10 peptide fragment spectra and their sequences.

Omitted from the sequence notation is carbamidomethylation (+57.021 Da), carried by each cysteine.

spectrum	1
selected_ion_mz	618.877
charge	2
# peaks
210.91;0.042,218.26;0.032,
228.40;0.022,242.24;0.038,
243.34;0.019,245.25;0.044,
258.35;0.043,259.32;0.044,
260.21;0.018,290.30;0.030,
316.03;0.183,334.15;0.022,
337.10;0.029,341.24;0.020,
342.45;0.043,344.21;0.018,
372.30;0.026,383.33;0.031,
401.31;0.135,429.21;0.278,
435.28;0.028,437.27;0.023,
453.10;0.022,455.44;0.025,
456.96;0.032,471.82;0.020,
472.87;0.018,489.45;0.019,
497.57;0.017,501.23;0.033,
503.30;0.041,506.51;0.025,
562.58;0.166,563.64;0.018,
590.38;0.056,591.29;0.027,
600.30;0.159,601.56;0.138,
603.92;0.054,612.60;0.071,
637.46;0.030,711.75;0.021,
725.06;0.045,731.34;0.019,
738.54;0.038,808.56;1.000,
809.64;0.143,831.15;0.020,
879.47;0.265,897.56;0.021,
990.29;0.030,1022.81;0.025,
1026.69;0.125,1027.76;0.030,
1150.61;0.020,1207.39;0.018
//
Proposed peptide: LPFAPVPLVQR (prob. 99%)
Formula: C60H97N15O13
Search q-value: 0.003
Organism: Oryza sativa
Order not fixed by the main ion series: P5-R11
Marked peaks: a4 401.31, b4 429.21, y10(2+) 562.58, y7 808.56, y7 M+1 809.64, y8 879.47, y9 1026.69, y9 M+1 1027.76

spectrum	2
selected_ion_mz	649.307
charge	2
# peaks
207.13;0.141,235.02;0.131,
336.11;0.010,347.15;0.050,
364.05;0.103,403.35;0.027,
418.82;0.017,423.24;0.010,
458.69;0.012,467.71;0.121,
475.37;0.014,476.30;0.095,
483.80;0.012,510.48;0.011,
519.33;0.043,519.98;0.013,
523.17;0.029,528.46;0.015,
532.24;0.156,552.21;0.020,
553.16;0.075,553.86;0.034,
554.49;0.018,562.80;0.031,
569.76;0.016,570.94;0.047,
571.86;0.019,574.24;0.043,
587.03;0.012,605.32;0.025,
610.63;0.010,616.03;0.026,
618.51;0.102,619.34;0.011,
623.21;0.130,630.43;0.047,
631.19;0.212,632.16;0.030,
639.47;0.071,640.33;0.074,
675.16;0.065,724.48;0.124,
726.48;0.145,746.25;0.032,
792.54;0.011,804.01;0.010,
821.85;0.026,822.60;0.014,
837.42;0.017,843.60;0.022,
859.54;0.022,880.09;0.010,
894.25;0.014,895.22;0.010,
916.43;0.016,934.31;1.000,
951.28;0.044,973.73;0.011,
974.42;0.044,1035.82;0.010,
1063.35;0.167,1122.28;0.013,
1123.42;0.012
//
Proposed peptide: SFEPITFEGDR (prob. 99%)
Formula: C58H84N14O20
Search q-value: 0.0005
Organism: Oryza sativa
Order not fixed by the main ion series: S1-F2, P4-I5, G9-R11
Marked peaks: a2 207.13, b2 235.02, y3 347.15, b3 364.05, y8(2+) 467.71, y4 476.30, y9-H2O(2+) 523.17, y9(2+) 532.24, b5 574.24, y5-H2O 605.32, y5 623.21, precursor-H2O(2+) 640.33, b6 675.16, y6 724.48, y8 934.31, b8 951.28, y9 1063.35

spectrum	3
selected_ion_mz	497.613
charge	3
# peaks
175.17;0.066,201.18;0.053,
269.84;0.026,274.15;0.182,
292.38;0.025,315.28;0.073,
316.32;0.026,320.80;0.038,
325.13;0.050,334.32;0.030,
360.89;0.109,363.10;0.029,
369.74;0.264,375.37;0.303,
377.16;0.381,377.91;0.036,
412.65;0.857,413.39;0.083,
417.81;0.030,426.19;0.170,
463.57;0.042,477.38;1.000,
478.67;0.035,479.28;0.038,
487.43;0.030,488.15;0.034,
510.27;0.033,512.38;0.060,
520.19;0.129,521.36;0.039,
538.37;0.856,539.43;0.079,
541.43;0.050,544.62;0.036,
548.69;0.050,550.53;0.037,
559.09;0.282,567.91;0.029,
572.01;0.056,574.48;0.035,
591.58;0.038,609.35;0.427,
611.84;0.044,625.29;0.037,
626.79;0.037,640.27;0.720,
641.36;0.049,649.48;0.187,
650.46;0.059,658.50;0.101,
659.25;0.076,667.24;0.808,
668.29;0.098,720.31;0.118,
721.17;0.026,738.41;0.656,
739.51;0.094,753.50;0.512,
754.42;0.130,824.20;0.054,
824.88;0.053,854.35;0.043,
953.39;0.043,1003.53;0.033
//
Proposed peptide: KVSPEVIAEYTVR (prob. 99%)
Formula: C67H111N17O21
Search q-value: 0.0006
Organism: Oryza sativa
Order not fixed by the main ion series: K1-S3, P4-E5
Marked peaks: y1 175.17, y2 274.15, b3 315.28, b6(2+) 320.80, y6-H2O(2+) 360.89, y6(2+) 369.74, y3 375.37, b7(2+) 377.16, b8(2+) 412.65, y7(2+) 426.19, b9(2+) 477.38, y4-H2O 520.19, y4 538.37, y4 M+1 539.43, b5 541.43, b10(2+) 559.09, b11(2+) 609.35, b6 640.27, b6 M+1 641.36, y5-H2O 649.48, y5-H2O M+1 650.46, y5 667.24, y5 M+1 668.29, y6-H2O 720.31, y6-H2O M+1 721.17, y6 738.41, y6 M+1 739.51, b7 753.50, b7 M+1 754.42

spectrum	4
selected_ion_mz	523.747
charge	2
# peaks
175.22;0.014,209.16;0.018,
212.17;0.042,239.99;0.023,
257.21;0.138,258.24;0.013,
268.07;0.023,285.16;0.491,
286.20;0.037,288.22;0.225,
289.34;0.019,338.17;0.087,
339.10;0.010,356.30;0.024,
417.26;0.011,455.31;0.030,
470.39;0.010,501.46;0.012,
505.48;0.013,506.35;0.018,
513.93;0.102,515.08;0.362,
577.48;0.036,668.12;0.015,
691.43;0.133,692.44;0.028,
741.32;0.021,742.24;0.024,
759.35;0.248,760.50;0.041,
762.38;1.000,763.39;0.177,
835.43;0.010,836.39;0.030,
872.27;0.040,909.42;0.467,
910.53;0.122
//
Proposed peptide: HFANCELR (prob. 99%)
Formula: C44H67N15O13S
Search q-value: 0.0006
Order not fixed by the main ion series: none
Marked peaks: y1 175.22, a2 257.21, b2 285.16, y2 288.22, b3-H2O 338.17, b3 356.30, y3 417.26, y7(2+) 455.31, precursor-H2O(2+) 515.08, y4 577.48, y5 691.43, y5 M+1 692.44, b6-H2O 741.32, b6-NH3 742.24, b6 759.35, b6 M+1 760.50, y6 762.38, y6 M+1 763.39, b7 872.27, y7 909.42, y7 M+1 910.53

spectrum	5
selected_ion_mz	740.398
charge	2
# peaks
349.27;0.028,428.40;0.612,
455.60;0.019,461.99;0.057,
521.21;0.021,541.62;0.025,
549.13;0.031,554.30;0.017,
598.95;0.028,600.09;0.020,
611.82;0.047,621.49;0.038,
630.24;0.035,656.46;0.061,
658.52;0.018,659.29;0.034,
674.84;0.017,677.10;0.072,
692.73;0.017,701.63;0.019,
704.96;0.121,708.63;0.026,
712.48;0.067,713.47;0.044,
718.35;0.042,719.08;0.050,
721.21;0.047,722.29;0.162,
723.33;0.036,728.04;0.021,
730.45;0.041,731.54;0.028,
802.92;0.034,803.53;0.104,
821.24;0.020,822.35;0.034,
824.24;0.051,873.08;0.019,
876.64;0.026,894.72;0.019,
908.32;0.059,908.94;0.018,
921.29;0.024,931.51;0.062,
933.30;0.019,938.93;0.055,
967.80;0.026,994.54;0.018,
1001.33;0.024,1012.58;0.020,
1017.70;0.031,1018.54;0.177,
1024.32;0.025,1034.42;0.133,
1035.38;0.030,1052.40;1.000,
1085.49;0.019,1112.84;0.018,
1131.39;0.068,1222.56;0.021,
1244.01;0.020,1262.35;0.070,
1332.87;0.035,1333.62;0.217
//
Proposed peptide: GYQISQFDIPIAK (prob. 99%)
Formula: C69H106N16O20
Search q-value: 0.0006
Order not fixed by the main ion series: G1-Y2, Q3-I4, D8-I9, P10-I11
Marked peaks: y4 428.40, b4 461.99, a5 521.21, b5 549.13, y11(2+) 630.24, y6 656.46, b6-H2O 659.29, b6 677.10, y7 803.53, b7 824.24, b8-H2O 921.29, y8 931.51, y9-NH3 1001.33, y9 1018.54, b9-H2O 1034.42, b9 1052.40, b11 1262.35, b12 1333.62

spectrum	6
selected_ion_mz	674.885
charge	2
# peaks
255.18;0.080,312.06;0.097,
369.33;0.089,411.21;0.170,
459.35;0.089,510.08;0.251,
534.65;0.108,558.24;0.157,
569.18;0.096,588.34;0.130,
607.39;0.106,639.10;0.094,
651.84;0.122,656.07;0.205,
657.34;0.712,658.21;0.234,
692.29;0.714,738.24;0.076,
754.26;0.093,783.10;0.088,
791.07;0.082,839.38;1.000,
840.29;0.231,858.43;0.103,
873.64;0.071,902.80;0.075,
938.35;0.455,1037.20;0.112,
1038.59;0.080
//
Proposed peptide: LVVVVFPSFGER (prob. 99%)
Formula: C65H101N15O16
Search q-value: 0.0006
Order not fixed by the main ion series: L1-V2, S8-R12
Marked peaks: b3 312.06, b4 411.21, b5 510.08, y10(2+) 569.18, b6 657.34, b6 M+1 658.21, y6 692.29, b7 754.26, y7 839.38, y7 M+1 840.29, y8 938.35, y9 1037.20

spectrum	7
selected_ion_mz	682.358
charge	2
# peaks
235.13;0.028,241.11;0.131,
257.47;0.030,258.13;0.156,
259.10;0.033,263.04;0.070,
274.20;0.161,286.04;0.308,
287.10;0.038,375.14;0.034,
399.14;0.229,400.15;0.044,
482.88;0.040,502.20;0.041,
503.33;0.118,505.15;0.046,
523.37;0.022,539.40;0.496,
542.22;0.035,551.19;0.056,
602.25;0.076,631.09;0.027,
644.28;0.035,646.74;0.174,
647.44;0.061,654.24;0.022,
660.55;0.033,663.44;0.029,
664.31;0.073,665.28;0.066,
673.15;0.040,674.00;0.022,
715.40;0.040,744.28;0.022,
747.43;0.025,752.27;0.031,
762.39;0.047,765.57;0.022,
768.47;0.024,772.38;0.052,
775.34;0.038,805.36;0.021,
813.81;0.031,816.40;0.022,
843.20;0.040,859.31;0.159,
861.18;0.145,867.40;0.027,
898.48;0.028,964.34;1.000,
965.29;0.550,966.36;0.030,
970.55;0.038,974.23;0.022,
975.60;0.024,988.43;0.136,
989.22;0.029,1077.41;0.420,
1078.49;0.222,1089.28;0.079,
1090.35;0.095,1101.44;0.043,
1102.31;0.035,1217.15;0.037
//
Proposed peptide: DFLESGLVQLDK (prob. 99%)
Formula: C61H98N14O21
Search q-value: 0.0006
Order not fixed by the main ion series: D1-F2, L10-K12
Marked peaks: a2 235.13, b2 263.04, y3 375.14, y4 503.33, b4 505.15, y5 602.25, b6-H2O 631.09, y6 715.40, b7-H2O 744.28, b7 762.39, y7 772.38, b8-H2O 843.20, y8 859.31, b8 861.18, y9-H2O 970.55, y9 988.43, y10 1101.44

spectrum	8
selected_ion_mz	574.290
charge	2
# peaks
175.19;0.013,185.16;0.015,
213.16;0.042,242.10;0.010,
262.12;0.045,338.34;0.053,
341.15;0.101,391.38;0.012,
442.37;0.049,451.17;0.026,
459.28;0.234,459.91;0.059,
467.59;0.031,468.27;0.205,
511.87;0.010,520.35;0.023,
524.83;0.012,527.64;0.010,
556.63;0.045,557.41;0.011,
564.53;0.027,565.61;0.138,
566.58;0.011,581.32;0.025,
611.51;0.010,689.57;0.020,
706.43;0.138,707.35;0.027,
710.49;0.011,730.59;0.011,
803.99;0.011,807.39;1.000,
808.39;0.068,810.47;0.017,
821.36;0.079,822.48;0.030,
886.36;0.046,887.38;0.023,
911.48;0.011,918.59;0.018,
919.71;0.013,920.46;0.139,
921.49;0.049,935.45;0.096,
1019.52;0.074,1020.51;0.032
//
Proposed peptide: KVVDWEESR (prob. 99%)
Formula: C50H78N14O17
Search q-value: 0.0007
Order not fixed by the main ion series: none
Marked peaks: y1 175.19, y2 262.12, b4 442.37, y4 520.35, precursor-H2O(2+) 565.61, y5 706.43, y5 M+1 707.35, y6 821.36, y6 M+1 822.48, b7 886.36, b7 M+1 887.38, y7 920.46, y7 M+1 921.49, y8 1019.52, y8 M+1 1020.51

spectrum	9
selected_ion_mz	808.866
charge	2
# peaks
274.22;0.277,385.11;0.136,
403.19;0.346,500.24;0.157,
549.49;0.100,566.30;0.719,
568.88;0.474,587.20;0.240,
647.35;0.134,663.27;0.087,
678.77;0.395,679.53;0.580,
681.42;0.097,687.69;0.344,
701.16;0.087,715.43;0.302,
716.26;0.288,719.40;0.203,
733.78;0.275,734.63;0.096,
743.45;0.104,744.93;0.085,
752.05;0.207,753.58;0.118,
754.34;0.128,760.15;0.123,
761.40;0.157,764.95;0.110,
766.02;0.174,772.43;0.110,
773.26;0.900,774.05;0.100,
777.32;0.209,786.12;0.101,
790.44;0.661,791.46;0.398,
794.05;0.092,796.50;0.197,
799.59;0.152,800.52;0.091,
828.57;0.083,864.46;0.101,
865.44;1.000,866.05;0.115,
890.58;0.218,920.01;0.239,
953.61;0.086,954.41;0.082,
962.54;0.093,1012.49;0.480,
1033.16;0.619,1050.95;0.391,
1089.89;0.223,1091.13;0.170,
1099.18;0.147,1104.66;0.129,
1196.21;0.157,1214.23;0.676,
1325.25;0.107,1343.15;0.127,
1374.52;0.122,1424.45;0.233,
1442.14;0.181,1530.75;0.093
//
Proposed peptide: ELCDSFGEIYEVR (prob. 99%)
Formula: C70H105N17O25S
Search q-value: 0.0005
Order not fixed by the main ion series: E1-L2, C3-S5, G7-E8, Y10-E11, V12-R13
Marked peaks: y2 274.22, b3-H2O 385.11, y3 or b3 403.19, b4-H2O 500.24, y4 566.30, b5-H2O 587.20, y5 679.53, y11(2+) 687.69, y7 865.44, y8 1012.49, y11 1374.52

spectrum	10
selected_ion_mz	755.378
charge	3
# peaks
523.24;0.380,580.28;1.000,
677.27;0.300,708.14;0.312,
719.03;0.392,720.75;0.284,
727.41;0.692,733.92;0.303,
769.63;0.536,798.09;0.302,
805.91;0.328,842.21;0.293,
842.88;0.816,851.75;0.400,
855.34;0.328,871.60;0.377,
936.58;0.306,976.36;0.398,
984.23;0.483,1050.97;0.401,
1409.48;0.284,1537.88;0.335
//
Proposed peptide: AAAVAQAVAALETLEGAFGECSK (prob. 90%)
Formula: C97H158N26O34S
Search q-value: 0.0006
Order not fixed by the main ion series: A1-V4, A5-A10, L11-L14, E20-K23
Marked peaks: y4 523.24, y5 580.28, y13(2+) 720.75, y6 727.41, b16(2+) 733.92, b17(2+) 769.63, y7 798.09, b18(2+) 842.88, y8 855.34, b19(2+) 871.60, y19(2+) 976.36, y9 984.23, b15 1409.48, b17 1537.88

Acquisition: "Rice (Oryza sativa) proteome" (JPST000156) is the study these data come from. Organism: Oryza sativa. Tryptic digests of cultured rice cell proteins, optionally fractionated by SCX or IEF; nanoLC-MS/MS on an LTQ Orbitrap hybrid ion trap-orbitrap. The digest was prepared with trypsin. Instrument = LTQ Orbitrap. Expect fragment mass errors of up to 0.5 m/z.